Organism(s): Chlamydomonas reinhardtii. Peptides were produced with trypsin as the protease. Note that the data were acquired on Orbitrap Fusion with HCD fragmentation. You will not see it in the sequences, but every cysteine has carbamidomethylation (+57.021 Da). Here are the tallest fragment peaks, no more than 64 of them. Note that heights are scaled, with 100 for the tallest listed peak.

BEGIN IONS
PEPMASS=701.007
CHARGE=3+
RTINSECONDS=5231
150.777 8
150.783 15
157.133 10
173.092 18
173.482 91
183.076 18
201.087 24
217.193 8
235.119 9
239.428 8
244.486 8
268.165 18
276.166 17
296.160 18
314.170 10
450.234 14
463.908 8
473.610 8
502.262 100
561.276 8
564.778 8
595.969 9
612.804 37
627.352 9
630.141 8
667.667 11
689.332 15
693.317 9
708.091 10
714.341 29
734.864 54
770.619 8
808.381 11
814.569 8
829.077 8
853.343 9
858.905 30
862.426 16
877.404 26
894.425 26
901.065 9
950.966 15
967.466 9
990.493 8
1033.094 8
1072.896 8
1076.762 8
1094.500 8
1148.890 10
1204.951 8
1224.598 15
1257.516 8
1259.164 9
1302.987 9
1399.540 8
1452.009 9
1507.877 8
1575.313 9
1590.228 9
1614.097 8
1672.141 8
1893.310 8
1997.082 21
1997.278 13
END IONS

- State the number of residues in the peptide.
  It contains 18 residues.

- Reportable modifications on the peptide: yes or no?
  Yes. The peptide carries the following: oxidation on M6.

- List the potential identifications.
  1) EALATM(ox)PFPHIYPDPETR	99%

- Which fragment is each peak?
  y4 at 502.262, y12 2+ at 734.864, b11 2+ at 612.804, y14 2+ at 858.905, y6 at 714.341, y15 2+ at 894.425, b8 at 877.404, b2 at 201.087, b3-H2O at 296.160, a2 at 173.092, b2-H2O at 183.076, y2 at 276.166, y15-CH4SO 2+ at 862.426, b11 at 1224.598, y16 2+ at 950.966, y13 2+ at 808.381, b3 at 314.170, internal PH at 235.119, y8 at 990.493